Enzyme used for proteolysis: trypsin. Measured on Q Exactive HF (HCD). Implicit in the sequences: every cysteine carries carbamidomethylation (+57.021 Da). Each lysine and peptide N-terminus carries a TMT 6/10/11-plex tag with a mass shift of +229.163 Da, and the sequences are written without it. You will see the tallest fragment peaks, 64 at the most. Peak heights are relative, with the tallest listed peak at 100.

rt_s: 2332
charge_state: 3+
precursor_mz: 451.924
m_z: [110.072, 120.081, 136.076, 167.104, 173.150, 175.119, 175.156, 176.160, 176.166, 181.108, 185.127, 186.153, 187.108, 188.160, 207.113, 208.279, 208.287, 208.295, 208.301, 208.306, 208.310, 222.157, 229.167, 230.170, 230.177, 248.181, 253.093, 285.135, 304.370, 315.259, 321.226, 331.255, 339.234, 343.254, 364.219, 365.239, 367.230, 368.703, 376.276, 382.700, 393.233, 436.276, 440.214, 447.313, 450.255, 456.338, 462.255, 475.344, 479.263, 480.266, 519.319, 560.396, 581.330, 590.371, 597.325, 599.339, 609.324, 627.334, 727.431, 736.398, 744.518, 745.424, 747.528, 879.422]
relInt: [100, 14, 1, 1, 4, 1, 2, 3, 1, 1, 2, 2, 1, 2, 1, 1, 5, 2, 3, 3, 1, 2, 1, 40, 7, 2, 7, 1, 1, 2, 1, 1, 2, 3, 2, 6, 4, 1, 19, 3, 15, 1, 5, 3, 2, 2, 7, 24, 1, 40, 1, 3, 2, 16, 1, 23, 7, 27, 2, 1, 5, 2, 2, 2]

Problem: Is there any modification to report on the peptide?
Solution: No reportable modification.

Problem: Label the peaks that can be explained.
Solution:
m/z 376.276: y1
m/z 475.344: y2
m/z 590.371: y3
m/z 727.431: y4
m/z 364.219: y4^2
m/z 393.233: b1
m/z 480.266: b2
m/z 627.334: b3
m/z 382.700: b4^2
m/z 879.422: b5
m/z 440.214: b5^2
m/z 462.255: b2-H2O
m/z 609.324: b3-H2O
m/z 365.239: a1
m/z 599.339: a3
m/z 253.093: HD internal
m/z 285.135: FH internal
m/z 110.072: imm. H
m/z 120.081: imm. F
m/z 136.076: imm. Y
m/z 230.170: tag ion

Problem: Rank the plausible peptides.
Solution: YSFHDVK (0.99)

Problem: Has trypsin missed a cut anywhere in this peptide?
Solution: Zero missed sites.

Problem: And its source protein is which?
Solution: E3 ubiquitin-protein ligase RNF213 (RNF213, Q63HN8), residues 4141 to 4147.